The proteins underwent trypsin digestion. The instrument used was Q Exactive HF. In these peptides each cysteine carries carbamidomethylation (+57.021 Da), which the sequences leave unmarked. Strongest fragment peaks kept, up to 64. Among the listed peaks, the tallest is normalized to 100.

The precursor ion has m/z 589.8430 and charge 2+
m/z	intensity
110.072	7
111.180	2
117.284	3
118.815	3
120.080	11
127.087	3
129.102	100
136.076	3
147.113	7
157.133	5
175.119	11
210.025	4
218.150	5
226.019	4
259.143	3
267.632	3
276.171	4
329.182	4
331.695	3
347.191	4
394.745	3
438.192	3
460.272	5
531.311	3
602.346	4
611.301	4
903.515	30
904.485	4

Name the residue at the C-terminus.
The residue is lysine (K).

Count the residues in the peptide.
Its length is 11 residues.

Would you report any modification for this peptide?
No modification to report.

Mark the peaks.
147.113 [y1 +K] | 218.150 [y2 +A] | 347.191 [y3 +E] | 460.272 [y4 +L] | 531.311 [y5 +A] | 602.346 [y6 +A] | 903.515 [y9 +STI] | 276.171 [b2 +FK] | 129.102 [y1-H2O] | 329.182 [y3-H2O] | 259.143 [b2-NH3] | 120.080 [imm F]

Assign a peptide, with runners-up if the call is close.
1. FKSTIAALEAK (95%)

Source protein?
Myosin-11 (MYH11, P35749), residues 1812 to 1822.

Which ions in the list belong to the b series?
b2.

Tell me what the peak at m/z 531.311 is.
Identity of m/z 531.311: y5 - the last 5 residues (ALEAK), charge 1+.

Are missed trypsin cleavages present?
1: after K2.